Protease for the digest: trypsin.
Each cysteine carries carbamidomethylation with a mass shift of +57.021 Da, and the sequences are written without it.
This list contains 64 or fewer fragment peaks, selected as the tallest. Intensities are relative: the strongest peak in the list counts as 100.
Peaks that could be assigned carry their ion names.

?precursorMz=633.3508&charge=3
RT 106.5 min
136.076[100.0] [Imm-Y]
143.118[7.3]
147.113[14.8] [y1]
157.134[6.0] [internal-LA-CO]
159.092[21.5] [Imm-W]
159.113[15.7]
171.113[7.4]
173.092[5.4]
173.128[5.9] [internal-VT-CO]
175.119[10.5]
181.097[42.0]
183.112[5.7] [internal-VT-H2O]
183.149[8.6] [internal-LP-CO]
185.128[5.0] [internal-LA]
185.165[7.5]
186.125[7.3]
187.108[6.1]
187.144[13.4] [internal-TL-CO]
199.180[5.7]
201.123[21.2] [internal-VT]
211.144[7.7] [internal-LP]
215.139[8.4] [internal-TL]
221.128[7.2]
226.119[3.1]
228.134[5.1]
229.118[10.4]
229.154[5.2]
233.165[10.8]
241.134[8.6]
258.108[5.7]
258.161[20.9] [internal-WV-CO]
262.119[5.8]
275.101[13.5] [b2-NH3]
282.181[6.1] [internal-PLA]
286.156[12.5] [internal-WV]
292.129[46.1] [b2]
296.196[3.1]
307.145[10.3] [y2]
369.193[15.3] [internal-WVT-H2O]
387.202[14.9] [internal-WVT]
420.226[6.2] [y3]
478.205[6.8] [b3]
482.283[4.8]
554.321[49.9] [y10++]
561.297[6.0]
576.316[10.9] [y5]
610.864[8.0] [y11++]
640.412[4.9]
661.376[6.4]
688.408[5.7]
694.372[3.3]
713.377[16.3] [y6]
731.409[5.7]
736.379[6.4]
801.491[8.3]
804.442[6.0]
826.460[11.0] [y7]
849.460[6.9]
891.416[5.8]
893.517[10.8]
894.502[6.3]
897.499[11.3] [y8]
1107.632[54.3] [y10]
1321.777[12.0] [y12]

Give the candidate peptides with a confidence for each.
YQWVTLPLALHGVICK
Confidence: 99%

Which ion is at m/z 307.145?
Identity of m/z 307.145: y2 - the last 2 residues (CK), charge 1+.